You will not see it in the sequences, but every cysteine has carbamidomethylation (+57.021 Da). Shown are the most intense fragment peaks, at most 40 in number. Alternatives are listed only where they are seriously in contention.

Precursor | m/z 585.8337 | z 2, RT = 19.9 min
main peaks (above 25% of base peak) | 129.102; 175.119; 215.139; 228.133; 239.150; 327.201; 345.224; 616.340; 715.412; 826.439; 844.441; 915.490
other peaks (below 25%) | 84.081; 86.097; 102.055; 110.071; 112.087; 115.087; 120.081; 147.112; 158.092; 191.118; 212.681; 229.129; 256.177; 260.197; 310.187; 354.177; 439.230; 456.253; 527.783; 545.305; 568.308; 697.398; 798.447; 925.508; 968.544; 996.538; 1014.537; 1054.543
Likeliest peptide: VRAEVAAEVAR (99%)
Mods: none
Chemical formula: C49H87N17O16
Calculated mass: 1169.6517 Da
Intensity explained: 68%
Cleavages seen: 9 of 10
Observed mass: 1169.653 Da
Assigned peaks:
175.119,y1
345.224,y3
545.305,y5
616.340,y6
715.412,y7
844.441,y8
915.490,y9
256.177,b2
456.253,b4
697.398,b7
826.439,b8
925.508,b9
996.538,b10
158.092,y1-17
229.129,y2-17
527.783,y10-17^2+
239.150,b2-17
310.187,b3-17
439.230,b4-17
798.447,a8
968.544,a10
102.055,imm. E
112.087,imm. R-17

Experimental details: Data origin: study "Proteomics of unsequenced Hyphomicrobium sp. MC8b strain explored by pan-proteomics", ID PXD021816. The analysed material came from Hyphomicrobium sp. MC8b. Conditions of this sample: strain: MC8b; material: cells; medium: mineral minimal medium; time: exponential phase; genome: PRJEB40967. The enzyme used for digestion was trypsin. Instrument used: Q Exactive HF.